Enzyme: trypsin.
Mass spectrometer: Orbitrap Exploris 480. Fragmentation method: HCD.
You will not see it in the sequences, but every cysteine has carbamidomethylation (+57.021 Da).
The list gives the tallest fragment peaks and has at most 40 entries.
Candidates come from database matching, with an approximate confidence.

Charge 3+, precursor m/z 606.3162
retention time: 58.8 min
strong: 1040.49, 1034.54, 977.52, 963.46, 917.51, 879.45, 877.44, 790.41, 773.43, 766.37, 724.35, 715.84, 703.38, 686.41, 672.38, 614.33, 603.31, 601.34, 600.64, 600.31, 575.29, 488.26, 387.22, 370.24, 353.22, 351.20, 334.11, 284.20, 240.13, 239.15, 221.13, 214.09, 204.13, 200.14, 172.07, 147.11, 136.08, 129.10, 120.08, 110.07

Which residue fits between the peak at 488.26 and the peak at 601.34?
Subtraction gives 113.08, which matches the residue mass of leucine or isoleucine (L/I) (113.08).

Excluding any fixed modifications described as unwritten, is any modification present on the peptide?
Yes, the peptide bears deamidation on N7.

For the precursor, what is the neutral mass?
It comes to 1815.927 Da, via (m/z − 1.00728) × 3.

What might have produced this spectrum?
QKLPSNN[Deamidated]GGFTAIHFGK 95%

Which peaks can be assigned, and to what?
110.07 = Imm-H | 120.08 = b(2)-H2O++ | 129.10 = y(1)-H2O | 147.11 = y(1) | 204.13 = y(2) | 239.15 = b(2)-H2O | 240.13 = b(2)-NH3 | 351.20 = y(3) | 353.22 = b(3)-NH3 | 370.24 = b(3) | 387.22 = y(7)++ | 488.26 = y(4) | 575.29 = y(11)++ | 600.31 = parent-H2O+++ | 600.64 = parent-NH3+++ | 601.34 = y(5) | 672.38 = y(6) | 715.84 = y(14)-NH3++ | 724.35 = y(14)++ | 766.37 = b(7)-NH3 | 773.43 = y(7) | 977.52 = y(9) | 1034.54 = y(10)

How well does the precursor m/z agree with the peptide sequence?
Taking 606.3162 as the calculated m/z, the error equals 0.0 ppm.

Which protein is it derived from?
fructose-bisphosphate aldolase (DWZ32_22460, A0AB37M3A0, Bacteroides intestinalis), residues 238 to 254; it is shared, with other genes numbering 2.